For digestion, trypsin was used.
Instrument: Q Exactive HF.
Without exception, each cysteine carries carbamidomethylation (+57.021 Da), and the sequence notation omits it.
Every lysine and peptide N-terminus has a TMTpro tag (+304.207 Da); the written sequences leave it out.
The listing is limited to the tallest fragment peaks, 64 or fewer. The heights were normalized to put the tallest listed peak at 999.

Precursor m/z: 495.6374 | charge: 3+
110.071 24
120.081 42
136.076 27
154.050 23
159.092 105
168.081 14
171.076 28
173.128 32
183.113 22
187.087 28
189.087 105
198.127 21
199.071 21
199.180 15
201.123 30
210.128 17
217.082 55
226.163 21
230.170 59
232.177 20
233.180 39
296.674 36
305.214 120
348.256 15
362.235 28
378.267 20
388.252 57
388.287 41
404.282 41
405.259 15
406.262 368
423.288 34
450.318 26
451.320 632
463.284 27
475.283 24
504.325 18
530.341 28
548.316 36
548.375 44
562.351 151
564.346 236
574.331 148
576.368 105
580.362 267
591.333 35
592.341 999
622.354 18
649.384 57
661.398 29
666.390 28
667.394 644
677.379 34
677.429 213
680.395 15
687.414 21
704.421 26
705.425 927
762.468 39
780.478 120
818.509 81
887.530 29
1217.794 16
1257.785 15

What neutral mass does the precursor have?
Applying (m/z − 1.00728) × 3 yields 1483.890 Da.

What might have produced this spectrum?
1) TWLLSEK [secure]

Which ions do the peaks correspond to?
b2 (592.341); b3 (705.425); y3 (667.394); y1 (451.320); b1 (406.262); y2 (580.362); a2 (564.346); a3 (677.429); y2-18 (562.351); b2-18 (574.331); y4 (780.478); cleaved tag (305.214); internal SE-28 (189.087); immonium W (159.092); b4 (818.509); y3-18 (649.384); internal SE (217.082); y4-18 (762.468); internal LS-28 (173.128); internal LS (201.123); b5-18 (887.530); internal LS-18 (183.113); y1^2+ (226.163); b3-18 (687.414); internal SE-18 (199.071); a1 (378.267)

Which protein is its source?
Protein kish (Tmem167b, D3ZSX4), residues 32 to 38.